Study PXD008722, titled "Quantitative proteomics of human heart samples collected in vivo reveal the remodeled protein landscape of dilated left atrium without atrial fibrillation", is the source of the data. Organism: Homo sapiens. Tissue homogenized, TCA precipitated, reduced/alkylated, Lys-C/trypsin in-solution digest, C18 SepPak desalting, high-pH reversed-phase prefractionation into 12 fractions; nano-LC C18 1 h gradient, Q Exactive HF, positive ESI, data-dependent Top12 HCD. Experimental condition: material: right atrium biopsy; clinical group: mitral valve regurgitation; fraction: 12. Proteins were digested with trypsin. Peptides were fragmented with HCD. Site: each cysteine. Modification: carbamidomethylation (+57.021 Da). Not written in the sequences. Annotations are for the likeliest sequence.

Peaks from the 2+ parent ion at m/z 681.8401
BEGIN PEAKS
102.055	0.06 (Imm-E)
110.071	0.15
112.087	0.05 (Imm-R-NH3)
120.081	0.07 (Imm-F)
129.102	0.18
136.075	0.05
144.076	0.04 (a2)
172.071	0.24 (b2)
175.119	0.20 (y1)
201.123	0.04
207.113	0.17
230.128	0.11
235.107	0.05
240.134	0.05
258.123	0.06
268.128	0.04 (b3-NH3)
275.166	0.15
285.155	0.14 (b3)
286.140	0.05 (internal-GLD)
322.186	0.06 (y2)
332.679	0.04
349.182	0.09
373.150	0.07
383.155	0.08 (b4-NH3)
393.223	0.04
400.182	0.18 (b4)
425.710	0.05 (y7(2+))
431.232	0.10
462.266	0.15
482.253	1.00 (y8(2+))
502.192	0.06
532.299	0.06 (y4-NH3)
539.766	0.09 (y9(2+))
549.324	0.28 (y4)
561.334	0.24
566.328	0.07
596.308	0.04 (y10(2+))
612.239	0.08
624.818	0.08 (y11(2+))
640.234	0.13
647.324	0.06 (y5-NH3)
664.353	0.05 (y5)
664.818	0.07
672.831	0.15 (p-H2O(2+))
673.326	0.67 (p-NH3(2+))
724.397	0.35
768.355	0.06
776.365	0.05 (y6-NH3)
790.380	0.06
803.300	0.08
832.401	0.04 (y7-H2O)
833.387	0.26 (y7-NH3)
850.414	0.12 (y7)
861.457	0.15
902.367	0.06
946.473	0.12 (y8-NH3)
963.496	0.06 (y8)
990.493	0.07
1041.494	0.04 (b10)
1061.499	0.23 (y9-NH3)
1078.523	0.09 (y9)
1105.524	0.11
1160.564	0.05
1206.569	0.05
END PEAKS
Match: NGLDLGEDARFR
Posterior probability: 99%
Alternative assignments: none
Monoisotopic mass: 1361.6688 Da; Share of listed intensity explained: 60%; Bond coverage: 9 of 11; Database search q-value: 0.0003; Taxon: Homo sapiens; Order not shown by the fragments: G6-E7, A9-R10